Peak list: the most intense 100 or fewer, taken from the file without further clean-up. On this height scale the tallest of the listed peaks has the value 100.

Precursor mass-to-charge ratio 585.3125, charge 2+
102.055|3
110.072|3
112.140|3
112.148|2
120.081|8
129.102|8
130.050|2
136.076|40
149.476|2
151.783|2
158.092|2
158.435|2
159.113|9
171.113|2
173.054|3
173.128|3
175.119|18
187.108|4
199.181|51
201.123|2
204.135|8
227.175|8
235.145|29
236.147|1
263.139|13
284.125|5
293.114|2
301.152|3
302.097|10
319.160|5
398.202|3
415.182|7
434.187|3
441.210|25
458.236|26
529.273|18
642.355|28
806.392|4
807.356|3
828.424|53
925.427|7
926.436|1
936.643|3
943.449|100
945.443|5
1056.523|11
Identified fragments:
- 175.119: y1
- 458.236: y4
- 529.273: y5
- 642.355: y6
- 828.424: y8
- 943.449: y9
- 1056.523: y10
- 227.175: b2
- 158.092: y1-NH3
- 441.210: y4-NH3
- 199.181: a2
- 173.054: int(DG)
- 284.125: int(PGE)
- 302.097: int(DGE)
- 415.182: int(IDGE)
- 102.055: imm. E
Peptide matches:
- IIDGEIAPGER | secure
Modified residues: none; Molecular formula: C50H84N14O18; Calculated monoisotopic mass: 1168.6088 Da; Error: +1.4 ppm; Explained intensity: 67%; Bond coverage: 7 of 10; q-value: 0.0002; Order not fixed by the main ion series: G4-E5, P8-E10

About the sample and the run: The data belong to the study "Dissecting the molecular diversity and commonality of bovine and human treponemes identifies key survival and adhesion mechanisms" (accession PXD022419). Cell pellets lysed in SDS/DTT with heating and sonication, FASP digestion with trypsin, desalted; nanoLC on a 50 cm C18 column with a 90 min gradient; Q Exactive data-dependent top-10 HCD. The sample: organism: Treponema pedis; material: cell pellet. The proteins underwent trypsin digestion. The mass spectrometer was Q Exactive.